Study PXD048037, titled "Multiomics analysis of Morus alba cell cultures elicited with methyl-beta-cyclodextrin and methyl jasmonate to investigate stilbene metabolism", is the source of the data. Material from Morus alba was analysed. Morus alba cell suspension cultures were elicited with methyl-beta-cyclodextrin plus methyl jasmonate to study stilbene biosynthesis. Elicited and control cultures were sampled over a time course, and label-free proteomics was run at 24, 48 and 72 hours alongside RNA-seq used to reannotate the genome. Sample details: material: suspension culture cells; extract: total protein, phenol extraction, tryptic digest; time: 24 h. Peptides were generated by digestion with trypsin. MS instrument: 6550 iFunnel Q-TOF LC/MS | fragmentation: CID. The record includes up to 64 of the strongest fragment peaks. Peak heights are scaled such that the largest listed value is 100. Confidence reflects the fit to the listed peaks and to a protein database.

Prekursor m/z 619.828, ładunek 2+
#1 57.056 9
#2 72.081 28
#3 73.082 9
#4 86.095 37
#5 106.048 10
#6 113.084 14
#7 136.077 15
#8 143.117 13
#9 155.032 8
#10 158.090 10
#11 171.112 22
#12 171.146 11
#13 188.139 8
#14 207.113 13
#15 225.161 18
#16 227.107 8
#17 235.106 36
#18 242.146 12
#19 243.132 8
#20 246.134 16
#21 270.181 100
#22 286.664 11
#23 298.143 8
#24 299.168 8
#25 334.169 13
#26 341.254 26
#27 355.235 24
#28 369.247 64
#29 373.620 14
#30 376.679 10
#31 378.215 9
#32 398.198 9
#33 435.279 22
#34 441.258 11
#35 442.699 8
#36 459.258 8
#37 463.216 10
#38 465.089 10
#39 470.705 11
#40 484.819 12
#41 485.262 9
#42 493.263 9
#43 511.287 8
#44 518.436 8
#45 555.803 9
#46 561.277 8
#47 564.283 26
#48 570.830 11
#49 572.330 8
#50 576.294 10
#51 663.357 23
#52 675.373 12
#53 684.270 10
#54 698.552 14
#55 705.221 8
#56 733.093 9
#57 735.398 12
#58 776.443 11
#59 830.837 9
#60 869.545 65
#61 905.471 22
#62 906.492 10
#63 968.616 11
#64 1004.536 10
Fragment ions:
564.283 y4
663.357 y5 +V
776.443 y6 +I
905.471 y7 +E
1004.536 y8 +V
235.106 b2 +SF
334.169 b3 +V
463.216 b4 +E
576.294 b5 +I
675.373 b6 +V
158.090 y1-NH3
207.113 a2
72.081 immonium V
86.095 immonium L/I
Peptide: SFVEIVFQNR - firm, 99%
Modified residues: none
Calculated monoisotopic mass: 1237.6455 Da
Share of listed intensity explained: 26%
Bonds covered: 5 of 9
Protein match: L-ascorbate oxidase-like protein (L484_014340, W9RW65)